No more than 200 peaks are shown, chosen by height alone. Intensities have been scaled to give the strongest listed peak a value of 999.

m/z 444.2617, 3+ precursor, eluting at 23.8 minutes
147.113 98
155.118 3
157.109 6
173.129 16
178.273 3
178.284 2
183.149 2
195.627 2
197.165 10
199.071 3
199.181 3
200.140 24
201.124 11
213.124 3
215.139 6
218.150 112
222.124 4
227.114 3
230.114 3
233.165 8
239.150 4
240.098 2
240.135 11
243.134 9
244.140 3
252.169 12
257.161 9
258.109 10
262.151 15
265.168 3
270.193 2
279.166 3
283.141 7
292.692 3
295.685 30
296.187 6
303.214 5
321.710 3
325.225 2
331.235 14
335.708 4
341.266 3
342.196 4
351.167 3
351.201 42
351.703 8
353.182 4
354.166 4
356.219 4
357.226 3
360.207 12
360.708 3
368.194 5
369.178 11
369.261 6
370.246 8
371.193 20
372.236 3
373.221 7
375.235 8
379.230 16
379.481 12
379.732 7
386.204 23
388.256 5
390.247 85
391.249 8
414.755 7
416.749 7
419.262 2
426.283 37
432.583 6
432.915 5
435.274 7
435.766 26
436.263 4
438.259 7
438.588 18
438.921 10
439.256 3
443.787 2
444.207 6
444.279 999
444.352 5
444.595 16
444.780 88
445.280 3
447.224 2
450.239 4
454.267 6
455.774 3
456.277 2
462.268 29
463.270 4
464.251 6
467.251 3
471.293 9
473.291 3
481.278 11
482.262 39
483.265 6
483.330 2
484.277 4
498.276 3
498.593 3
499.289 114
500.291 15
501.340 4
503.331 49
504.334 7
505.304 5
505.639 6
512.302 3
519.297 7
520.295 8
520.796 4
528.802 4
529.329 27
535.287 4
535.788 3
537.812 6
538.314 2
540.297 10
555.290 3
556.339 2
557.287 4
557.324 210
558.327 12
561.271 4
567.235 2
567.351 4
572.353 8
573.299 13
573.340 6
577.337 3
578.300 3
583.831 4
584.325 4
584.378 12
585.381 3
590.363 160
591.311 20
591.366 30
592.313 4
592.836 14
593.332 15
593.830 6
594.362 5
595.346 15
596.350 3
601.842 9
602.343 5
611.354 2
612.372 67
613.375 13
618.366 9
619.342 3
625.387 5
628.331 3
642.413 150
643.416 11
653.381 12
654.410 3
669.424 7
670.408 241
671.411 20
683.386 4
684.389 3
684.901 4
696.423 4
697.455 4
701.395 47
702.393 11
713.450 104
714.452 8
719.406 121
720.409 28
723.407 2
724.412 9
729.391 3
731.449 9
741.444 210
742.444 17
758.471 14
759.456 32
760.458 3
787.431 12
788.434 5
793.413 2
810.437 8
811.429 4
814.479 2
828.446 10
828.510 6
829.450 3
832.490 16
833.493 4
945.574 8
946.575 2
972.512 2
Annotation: y1 +K = 147.113 | y2 +R = 303.214 | y3 +S = 390.247 | y3^2+ = 195.627 | y4 +I = 503.331 | y4^2+ = 252.169 | y5 +S = 590.363 | y5^2+ = 295.685 | y6 +E = 719.406 | y6^2+ = 360.207 | y7 +I = 832.490 | y7^2+ = 416.749 | y8 +L = 945.574 | y8^2+ = 473.291 | y9^2+ +E = 537.812 | y10^2+ +Q = 601.842 | b2 +KQ = 257.161 | b3 +E = 386.204 | b4 +L = 499.289 | b5 +I = 612.372 | b7 +ES = 828.446 | b10^2+ +ISR = 592.836 | y3-H2O = 372.236 | y3-NH3 = 373.221 | y5-H2O = 572.353 | y5-NH3 = 573.340 | y6-H2O = 701.395 | y6-H2O^2+ = 351.201 | y7-H2O = 814.479 | y9-H2O^2+ = 528.802 | y10-NH3^2+ = 593.332 | b2-H2O = 239.150 | b2-NH3 = 240.135 | b3-H2O = 368.194 | b3-NH3 = 369.178 | b4-H2O = 481.278 | b4-NH3 = 482.262 | b5-H2O = 594.362 | b5-NH3 = 595.346 | b6-H2O = 723.407 | b7-H2O = 810.437 | b8-H2O^2+ = 462.268 | b10-H2O^2+ = 583.831 | b10-NH3^2+ = 584.325 | a4 = 471.293 | a5 = 584.378 | precursor-H2O^3+ = 438.259 | precursor-NH3^3+ = 438.588 | internal SI-CO = 173.129 | internal SI = 201.124 | internal EL-CO = 215.139 | internal QE-CO = 230.114 | internal QE-H2O = 240.098 | internal EL = 243.134 | internal SR = 244.140 | internal QE = 258.109 | internal QEL-H2O = 353.182 | internal ELI = 356.219 | internal ISR = 357.226 | internal QEL = 371.193 | internal QELI = 484.277 | y5^2+ 13C = 296.187 | y6-H2O^2+ 13C = 351.703 | y6^2+ 13C = 360.708 | y3 13C = 391.249 | precursor-NH3^3+ 13C = 438.921 | precursor-NH3^3+ 13C2 = 439.256 | b4-NH3 13C = 483.265 | b4 13C = 500.291 | y4 13C = 504.334 | y9^2+ 13C = 538.314 | a5 13C = 585.381 | y5 13C = 591.366 | y10-NH3^2+ 13C = 593.830 | b5-NH3 13C = 596.350 | y10^2+ 13C = 602.343 | b5 13C = 613.375 | y6-H2O 13C = 702.393 | y6 13C = 720.409 | b7 13C = 829.450 | y7 13C = 833.493 | y8 13C = 946.575
Plausible peptides:
* KQELIESISRK 0.99
Chemical formula: C57H103N17O19; Theoretical neutral mass: 1329.7616 Da; Mass error: +1.2 ppm; Matched intensity: 34%; Bond coverage: 10 of 10; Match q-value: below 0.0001; Taxon: Homo sapiens; Order not shown by the fragments: none
Likely interfering peptide: RIVGMIAK, 2+, precursor 444.28. Ions: y2 = 218.150 | b2 = 270.193 | y3 = 331.235 | b3 = 369.261 | b4 = 426.283 | y5 = 519.297 | b5 = 557.324 | y6 = 618.366 | b6 = 670.408 | y7 = 731.449 | b7 = 741.444

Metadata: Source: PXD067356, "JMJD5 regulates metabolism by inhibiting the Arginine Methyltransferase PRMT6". Organisms in this study: Homo sapiens and Mus musculus. Conditions of this sample: genotype: JMJD5 catalytically dead mutant. Protein cleavage by trypsin. Which instrument and fragmentation? Orbitrap Fusion Lumos and HCD.